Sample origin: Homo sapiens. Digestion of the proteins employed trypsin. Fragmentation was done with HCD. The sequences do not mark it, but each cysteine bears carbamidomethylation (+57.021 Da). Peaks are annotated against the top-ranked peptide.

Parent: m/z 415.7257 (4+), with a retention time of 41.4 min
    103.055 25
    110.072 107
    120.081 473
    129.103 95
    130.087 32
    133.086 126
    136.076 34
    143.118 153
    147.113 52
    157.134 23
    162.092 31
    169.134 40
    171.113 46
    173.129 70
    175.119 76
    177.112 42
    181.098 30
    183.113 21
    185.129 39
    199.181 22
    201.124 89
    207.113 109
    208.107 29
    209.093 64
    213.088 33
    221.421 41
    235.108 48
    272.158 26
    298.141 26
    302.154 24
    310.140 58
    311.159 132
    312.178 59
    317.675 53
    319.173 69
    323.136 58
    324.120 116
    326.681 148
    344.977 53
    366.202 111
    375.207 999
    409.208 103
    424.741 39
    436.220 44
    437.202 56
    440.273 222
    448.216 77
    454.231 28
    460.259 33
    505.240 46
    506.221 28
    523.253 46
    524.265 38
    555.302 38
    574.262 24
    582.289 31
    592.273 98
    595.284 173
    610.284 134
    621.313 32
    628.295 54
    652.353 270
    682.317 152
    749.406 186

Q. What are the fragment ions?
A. y1 = 147.113, y3 = 440.273, y4 = 555.302, y5 = 652.353, y5^2 = 326.681, y6 = 749.406, y6^2 = 375.207, y7^2 = 424.741, y8^2 = 460.259, b4 = 454.231, b6 = 628.295, y1-H2O = 129.103, y1-NH3 = 130.087, y5-H2O^2 = 317.675, y6-H2O^2 = 366.202, b2-H2O = 208.107, b2-NH3 = 209.093, b3-H2O = 323.136, b3-NH3 = 324.120, b4-H2O = 436.220, b4-NH3 = 437.202, b5-H2O = 523.253, b6-H2O = 610.284, AV-CO internal = 143.118, IA-CO internal = 157.134, AV internal = 171.113, LS-CO internal = 173.129, LS-H2O internal = 183.113, IA internal = 185.129, LS internal = 201.124, PD internal = 213.088, PPD internal = 310.140, VPPD internal = 409.208, immonium H = 110.072

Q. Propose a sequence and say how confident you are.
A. QPDLSSIAVPPDHRK
Match probability: 99%

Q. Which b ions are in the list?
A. b4 and b6.